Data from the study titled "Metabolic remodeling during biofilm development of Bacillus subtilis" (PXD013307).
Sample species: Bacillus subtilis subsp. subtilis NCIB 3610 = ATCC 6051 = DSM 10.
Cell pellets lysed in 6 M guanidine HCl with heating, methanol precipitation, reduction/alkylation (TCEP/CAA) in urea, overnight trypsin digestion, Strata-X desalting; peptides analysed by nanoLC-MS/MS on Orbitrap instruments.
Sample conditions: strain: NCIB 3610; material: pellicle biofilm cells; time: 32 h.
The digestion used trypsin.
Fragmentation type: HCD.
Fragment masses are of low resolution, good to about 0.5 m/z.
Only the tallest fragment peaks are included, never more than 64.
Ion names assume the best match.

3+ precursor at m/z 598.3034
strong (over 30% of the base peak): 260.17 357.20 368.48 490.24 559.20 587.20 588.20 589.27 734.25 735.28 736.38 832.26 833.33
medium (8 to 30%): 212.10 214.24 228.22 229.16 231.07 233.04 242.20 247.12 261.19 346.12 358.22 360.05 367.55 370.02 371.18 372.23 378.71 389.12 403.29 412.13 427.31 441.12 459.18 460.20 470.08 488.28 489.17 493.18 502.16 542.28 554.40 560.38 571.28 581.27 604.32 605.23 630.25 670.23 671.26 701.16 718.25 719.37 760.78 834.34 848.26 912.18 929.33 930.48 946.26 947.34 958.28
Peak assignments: 260.17 is y_2 +LK, 389.12 is y_3 +E, 490.24 is y_4 +T, 604.32 is y_5 +N, 718.25 is y_6 +N, 832.26 is y_7 +N, 946.26 is y_8 +N, 357.20 is b_3 +KID, 488.28 is b_4 +M, 587.20 is b_5 +V, 734.25 is b_6 +M(ox), 371.18 is y_3-H2O, 214.24 is a_2, 242.20 is b_2 or y_2-H2O
Rank 1: KIDMVM(ox)INNNNTELK
Confidence in the match: 95%
Other possibilities: none
PTMs: oxidation on M6
Molecular formula: C74H129N21O26S2
Monoisotopic mass: 1791.8859 Da
Error: +1.4 ppm
Backbone bonds with an ion: 11 of 14
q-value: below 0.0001
Protein match: Oligopeptide-binding protein OppA (oppA, P24141)
Taxon: Bacillus subtilis
Precursor neutral mass: 1791.888 Da
Stretches of unproven order: K1-D3, L14-K15